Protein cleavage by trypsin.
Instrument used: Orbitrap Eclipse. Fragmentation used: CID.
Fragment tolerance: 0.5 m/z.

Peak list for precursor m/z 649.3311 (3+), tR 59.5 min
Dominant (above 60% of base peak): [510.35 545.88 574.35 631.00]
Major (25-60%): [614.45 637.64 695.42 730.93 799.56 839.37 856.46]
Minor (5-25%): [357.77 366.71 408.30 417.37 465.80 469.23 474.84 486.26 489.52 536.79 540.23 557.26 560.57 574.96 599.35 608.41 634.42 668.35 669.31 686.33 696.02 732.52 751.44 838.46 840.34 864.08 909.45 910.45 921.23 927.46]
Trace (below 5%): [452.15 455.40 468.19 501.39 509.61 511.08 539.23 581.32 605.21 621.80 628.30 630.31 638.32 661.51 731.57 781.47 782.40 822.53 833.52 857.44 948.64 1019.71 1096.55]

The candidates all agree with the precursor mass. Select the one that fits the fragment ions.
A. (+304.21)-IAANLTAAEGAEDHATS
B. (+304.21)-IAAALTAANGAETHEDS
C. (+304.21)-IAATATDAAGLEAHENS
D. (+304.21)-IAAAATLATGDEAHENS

Answer C: (+304.21)-IAATATDAAGLEAHENS.

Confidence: 0.99
Ions assigned:
  417.37 b6++
  468.19 y4-H2O
  469.23 y4-NH3
  474.84 b7++
  486.26 y4
  489.52 b2
  510.35 b8++
  536.79 b9-H2O++
  539.23 y5-H2O
  540.23 y5-NH3
  545.88 b9++
  557.26 y5
  560.57 b3
  574.35 b10++
  631.00 b11++
  661.51 b4
  668.35 y6-H2O
  669.31 y6-NH3
  686.33 y6
  695.42 b12++
  730.93 b13++
  732.52 b5
  781.47 y7-H2O
  782.40 y7-NH3
  799.56 b14++
  833.52 b6
  838.46 y8-H2O
  839.37 y8-NH3
  840.34 y8-NH3 isotope
  856.46 y8
  857.44 y8 isotope
  864.08 b15++
  909.45 y9-H2O
  910.45 y9-NH3
  921.23 b16++
  927.46 y9
  948.64 b7
  1019.71 b8
  1096.55 y11-NH3